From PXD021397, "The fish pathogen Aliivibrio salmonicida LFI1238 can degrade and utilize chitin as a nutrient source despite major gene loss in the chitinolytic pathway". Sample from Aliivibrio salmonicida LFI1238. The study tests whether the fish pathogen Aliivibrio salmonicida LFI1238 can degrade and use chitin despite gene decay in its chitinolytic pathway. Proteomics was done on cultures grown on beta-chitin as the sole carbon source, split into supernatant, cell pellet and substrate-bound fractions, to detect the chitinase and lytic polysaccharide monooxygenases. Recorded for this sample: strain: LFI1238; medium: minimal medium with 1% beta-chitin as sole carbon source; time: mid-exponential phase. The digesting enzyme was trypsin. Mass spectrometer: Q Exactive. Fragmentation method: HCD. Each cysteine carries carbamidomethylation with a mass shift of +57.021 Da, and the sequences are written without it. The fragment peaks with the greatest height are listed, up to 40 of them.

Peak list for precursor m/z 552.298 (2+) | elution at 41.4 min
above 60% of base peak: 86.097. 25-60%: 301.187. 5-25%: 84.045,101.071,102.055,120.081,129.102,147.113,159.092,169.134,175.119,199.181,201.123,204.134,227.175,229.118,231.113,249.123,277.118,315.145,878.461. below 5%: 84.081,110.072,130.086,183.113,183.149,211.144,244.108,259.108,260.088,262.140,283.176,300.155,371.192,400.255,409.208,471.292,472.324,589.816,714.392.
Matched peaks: 147.113 y1, 204.134 y2, 301.187 y3, 400.255 y4, 471.292 y5, 714.392 y7, 277.118 b2, 129.102 y1-H2O, 130.086 y1-NH3, 283.176 y3-H2O, 259.108 b2-H2O, 102.055 a1, 249.123 a2, 244.108 internal GW, 315.145 internal GWA, 84.045 E-H2O immonium, 84.081 K-NH3 immonium, 86.097 L/I immonium, 120.081 F immonium, 159.092 W immonium
Leading candidate: EFLGWAVPGK
Assignment confidence: very strong
Next best: none found
PTMs: none; Monoisotopic mass: 1102.5811 Da; Matched intensity: 71%; Source protein: Na(+)-translocating NADH-quinone reductase subunit A (nqrA, B6EIC3); Position in protein: 333-342; Species: Aliivibrio salmonicida